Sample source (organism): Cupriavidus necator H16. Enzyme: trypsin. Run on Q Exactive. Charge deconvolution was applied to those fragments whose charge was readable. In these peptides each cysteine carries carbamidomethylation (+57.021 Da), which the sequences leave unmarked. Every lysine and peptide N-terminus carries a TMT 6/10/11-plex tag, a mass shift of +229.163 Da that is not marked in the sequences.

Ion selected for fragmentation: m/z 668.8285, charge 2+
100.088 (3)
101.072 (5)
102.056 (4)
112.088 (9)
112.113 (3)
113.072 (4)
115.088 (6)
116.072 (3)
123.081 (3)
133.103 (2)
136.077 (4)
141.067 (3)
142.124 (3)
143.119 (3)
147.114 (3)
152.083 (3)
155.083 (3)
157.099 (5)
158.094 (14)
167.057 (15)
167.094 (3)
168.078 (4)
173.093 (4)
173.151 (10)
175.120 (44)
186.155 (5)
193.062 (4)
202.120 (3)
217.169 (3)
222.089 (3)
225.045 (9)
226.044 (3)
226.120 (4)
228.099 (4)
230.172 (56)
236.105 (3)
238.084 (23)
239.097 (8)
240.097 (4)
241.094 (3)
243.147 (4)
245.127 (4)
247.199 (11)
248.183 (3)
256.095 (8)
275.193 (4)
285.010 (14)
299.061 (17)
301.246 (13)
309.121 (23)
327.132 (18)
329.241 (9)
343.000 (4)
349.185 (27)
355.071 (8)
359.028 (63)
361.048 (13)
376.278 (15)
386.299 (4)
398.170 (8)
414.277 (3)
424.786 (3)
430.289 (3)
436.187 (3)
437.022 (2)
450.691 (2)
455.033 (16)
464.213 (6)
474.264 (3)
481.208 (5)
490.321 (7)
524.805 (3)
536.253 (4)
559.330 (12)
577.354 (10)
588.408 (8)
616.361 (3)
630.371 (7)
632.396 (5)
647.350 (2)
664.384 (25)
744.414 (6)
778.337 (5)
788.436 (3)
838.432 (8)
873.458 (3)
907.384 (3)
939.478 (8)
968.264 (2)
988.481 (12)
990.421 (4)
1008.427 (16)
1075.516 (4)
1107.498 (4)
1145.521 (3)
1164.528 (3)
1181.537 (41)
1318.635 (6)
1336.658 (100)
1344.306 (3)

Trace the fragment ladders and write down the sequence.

The precursor appears at m/z 668.8285 with charge 2+; its neutral mass is 1335.642 Da.

y-ion ladder, read starting at the C-terminus, from H2O plus a proton (19.018):
y1 175.120: +156.102 = R
y3 349.185: +174.065 = possibly S + S
y4 464.213: +115.028 = D
y ion 778.337: +314.124 = a mass that would fit Q + W
y ion 907.384: +129.047 = E
y ion 1008.427: +101.043 = T
The gap from the last y ion to the whole peptide (MH+) is 328.22, which corresponds to V with the terminal +229.16

For the b series, read from the N-terminus and start from a proton (1.007):
b1 329.241: +328.234 = V with the terminal +229.16
b2 430.289: +101.048 = T
b3 559.330: +129.041 = E
b4 630.371: +71.041 = A
b5 744.414: +114.043 = N
b6 873.458: +129.044 = E
b7 988.481: +115.023 = D
b8 1075.516: +87.035 = S
MH+ minus water minus the last b ion: 243.12 = a mass that would fit R + S

b 1075.516 plus y 175.120 differs from the neutral mass plus two protons by 87.02 = S

Peptide: VTEANEDSSR | calculated mass: 1335.647 Da.

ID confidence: high
Annotated peaks:
m/z 1336.66: precursor
m/z 230.17: intact tag
m/z 175.12: y1
m/z 349.19: y3
m/z 1008.43: y9
m/z 158.09: y1-NH3
m/z 301.25: a1
m/z 988.48: b7
m/z 559.33: b3
m/z 329.24: b1
m/z 112.09: imm R-NH3
m/z 630.37: b4
m/z 744.41: b5
m/z 464.21: y4
m/z 778.34: y7
m/z 1075.52: b8
m/z 245.13: y2-NH3
m/z 990.42: y9-H2O
m/z 102.06: imm E
m/z 430.29: b2
m/z 907.38: y8
m/z 1145.52: b9-NH3
m/z 873.46: b6